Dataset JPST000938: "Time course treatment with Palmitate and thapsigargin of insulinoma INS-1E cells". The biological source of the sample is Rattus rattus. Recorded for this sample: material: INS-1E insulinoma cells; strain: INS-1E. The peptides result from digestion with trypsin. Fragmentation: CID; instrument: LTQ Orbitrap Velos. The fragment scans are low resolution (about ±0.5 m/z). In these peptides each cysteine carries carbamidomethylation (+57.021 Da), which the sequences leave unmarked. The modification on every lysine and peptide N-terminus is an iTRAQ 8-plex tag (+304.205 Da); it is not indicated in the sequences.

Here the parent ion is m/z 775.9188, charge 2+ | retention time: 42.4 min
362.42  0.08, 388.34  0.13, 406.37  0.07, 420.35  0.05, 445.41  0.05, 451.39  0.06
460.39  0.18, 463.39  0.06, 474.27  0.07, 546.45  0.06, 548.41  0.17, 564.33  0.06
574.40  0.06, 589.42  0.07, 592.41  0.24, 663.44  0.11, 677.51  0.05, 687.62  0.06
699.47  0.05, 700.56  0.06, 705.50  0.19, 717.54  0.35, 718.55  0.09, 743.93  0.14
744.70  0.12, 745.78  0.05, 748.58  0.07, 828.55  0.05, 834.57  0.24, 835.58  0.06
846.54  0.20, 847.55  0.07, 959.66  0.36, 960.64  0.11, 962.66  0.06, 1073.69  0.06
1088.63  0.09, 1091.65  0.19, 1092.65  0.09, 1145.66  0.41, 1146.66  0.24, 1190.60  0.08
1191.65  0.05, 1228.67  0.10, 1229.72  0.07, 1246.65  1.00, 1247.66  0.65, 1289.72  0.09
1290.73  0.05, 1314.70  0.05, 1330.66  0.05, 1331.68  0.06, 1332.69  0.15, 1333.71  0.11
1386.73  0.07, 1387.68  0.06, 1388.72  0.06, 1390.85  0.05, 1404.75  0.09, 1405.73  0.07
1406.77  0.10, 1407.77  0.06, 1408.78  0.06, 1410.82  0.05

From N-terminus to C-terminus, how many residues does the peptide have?
It has 11 residues.

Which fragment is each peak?
460.39 -> y4, 589.42 -> y5 +E, 717.54 -> y6 +Q, 846.54 -> y7 +E, 959.66 -> y8 +L, 1088.63 -> y9 +E, 1145.66 -> y10 +G, 406.37 -> b1 +T, 463.39 -> b2 +G, 592.41 -> b3 +E, 705.50 -> b4 +L, 834.57 -> b5 +E, 962.66 -> b6 +Q, 1091.65 -> b7 +E, 1190.60 -> b8 +V, 1289.72 -> b9 +V, 699.47 -> y6-18, 828.55 -> y7-18, 445.41 -> b2-18, 574.40 -> b3-18, 687.62 -> b4-18, 1073.69 -> b7-18, 677.51 -> a4, 718.55 -> y6 isotope, 835.58 -> b5 isotope, 847.55 -> y7 isotope, 960.64 -> y8 isotope, 1092.65 -> b7 isotope, 1146.66 -> y10 isotope, 1191.65 -> b8 isotope, 1290.73 -> b9 isotope

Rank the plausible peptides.
TGELEQEVVSR [high, 99%]

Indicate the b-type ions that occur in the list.
b1, b2, b3, b4, b5, b6, b7, b8 and b9.